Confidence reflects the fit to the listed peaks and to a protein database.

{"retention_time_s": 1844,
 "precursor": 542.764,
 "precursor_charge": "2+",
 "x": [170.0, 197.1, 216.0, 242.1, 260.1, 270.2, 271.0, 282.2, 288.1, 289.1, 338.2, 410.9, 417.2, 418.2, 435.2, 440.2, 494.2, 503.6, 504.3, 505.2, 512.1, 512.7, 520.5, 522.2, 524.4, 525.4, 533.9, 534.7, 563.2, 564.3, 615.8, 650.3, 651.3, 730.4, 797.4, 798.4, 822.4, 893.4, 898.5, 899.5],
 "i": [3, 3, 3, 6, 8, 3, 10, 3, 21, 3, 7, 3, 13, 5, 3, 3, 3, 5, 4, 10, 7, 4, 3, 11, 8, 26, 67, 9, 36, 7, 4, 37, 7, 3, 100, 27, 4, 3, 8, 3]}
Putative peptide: WTFSPQYR [secure, 99%]
Modifications: none | Chemical formula: C52H69N13O13 | Theoretical neutral mass: 1083.5138 Da | Intensity explained: 80% | Cleavages seen: 5 of 7 | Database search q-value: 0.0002 | Source protein: Hydrolase (cocE_1, A0A045ISS9) | Residues: 94-101 | Taxon: Mycobacterium tuberculosis | Measured neutral mass: 1083.513 Da
Matched peaks:
260.1	a2+
270.2	b2-H2O+
271.0	b2-NH3+
282.2	y4++
288.1	b2+
338.2	y2+
417.2	b3-H2O+
435.2	b3+
494.2	a4+
504.3	b4-H2O+
505.2	b4-NH3+
522.2	b4+
533.9	precursor-H2O++
563.2	y4+
564.3	y4+ isotope
650.3	y5+
651.3	y5+ isotope
730.4	b6-NH3+
797.4	y6+
798.4	y6+ isotope
893.4	b7-NH3+
898.5	y7+
899.5	y7+ isotope

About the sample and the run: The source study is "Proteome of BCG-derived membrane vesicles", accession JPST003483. Sample source (organism): Mycobacterium tuberculosis variant bovis BCG. Vesicle proteins (10 µg) separated by 12% SDS-PAGE, Coomassie stained, 4 gel pieces per lane excised, reduced, alkylated, trypsin in-gel digested; nanoLC-MS/MS on Orbitrap Velos Pro with Advance UHPLC. Experimental condition: strain: BCG; material: membrane vesicles; extract: SDS-PAGE in-gel tryptic digest. Digestion: trypsin. Mass spectrometer used: LTQ Orbitrap Velos Pro. Low-resolution MS/MS; allow 0.5 m/z on fragment masses.